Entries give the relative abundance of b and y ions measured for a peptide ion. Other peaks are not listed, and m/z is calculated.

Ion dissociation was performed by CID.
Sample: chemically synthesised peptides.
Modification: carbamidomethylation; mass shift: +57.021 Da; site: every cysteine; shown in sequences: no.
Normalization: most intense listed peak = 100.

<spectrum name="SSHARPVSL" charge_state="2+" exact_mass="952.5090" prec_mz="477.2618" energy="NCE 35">
<masses>390.230 642.393 411.714 368.198 571.356 539.268 415.255 433.746 312.130 735.390 383.167 219.134 779.452 318.664 822.422 175.071 636.321 270.138 318.202 866.484 192.087</masses>
<heights>100 22 13 10 8 8 6 6 5 5 4 3 2 1 1 1 1 1 1 1 1</heights>
<ann>"y7 2+" "y6" "b8 2+" "b7 2+" "y5" "b5" "y4" "y8 2+" "b3" "b7" "b4" "y2" "y7" "b6 2+" "b8" "b2" "b6" "b5 2+" "y3" "y8" "b4 2+"</ann>
</spectrum>

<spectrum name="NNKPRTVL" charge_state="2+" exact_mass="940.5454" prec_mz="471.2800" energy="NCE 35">
<masses>585.372 454.241 414.259 405.733 713.467 229.093 357.188 357.237 488.319 356.198 810.458 610.342 231.170 711.390 332.218 827.510 293.190 244.663 132.102</masses>
<heights>100 22 19 19 19 14 9 9 2 2 1 1 1 1 1 1 1 1 1</heights>
<ann>"y5" "b4" "y7 2+" "b7 2+" "y6" "b2" "b3" "y6 2+" "y4" "b6 2+" "b7" "b5" "y2" "b6" "y3" "y7" "y5 2+" "y4 2+" "y1"</ann>
</spectrum>

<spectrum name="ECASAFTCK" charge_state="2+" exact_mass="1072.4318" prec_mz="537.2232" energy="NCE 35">
<masses>555.260 519.187 408.191 713.329 626.297 784.366 307.143 290.081 472.702 392.687 361.118 666.255 767.303 927.333 448.150 944.396 278.133 357.168 313.652</masses>
<heights>100 93 77 57 51 36 16 7 5 4 3 2 1 1 1 1 1 1 1</heights>
<ann>"y4" "b5" "y3" "y6" "y5" "y7" "y2" "b2" "y8 2+" "y7 2+" "b3" "b6" "b7" "b8" "b4" "y8" "y4 2+" "y6 2+" "y5 2+"</ann>
</spectrum>

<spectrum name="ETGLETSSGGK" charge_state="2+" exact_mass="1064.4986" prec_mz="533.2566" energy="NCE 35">
<masses>665.310 435.220 348.188 835.416 418.211 401.203 718.325 261.156 919.400 936.463 468.735 389.701 204.134 631.293 231.098 778.394 288.119 333.159 536.267 218.114 862.379 805.357</masses>
<heights>100 31 19 18 16 16 15 9 8 6 5 5 4 4 4 3 2 1 1 1 1 1</heights>
<ann>"y7" "y5" "y4" "y9" "y9 2+" "b4" "b7" "y3" "b10" "y10" "y10 2+" "y8 2+" "y2" "b6" "b2" "y8" "b3" "y7 2+" "y6" "y5 2+" "b9" "b8"</ann>
</spectrum>

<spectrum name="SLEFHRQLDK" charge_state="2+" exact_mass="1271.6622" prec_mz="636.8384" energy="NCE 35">
<masses>563.786 898.453 472.259 536.780 1011.537 614.293 1126.564 943.511 659.383 796.442 506.272 770.394 262.140 330.166 330.195 449.730 201.123 1072.553 375.224 593.322 503.282 477.234 385.701</masses>
<heights>100 38 21 20 18 18 16 16 16 15 9 9 7 7 7 7 5 4 4 4 4 2 1</heights>
<ann>"b9 2+" "b7" "y7 2+" "y8 2+" "b8" "b5" "b9" "y7" "y5" "y6" "b8 2+" "b6" "y2" "b3" "y5 2+" "b7 2+" "b2" "y8" "y3" "y9 2+" "y4" "b4" "b6 2+"</ann>
</spectrum>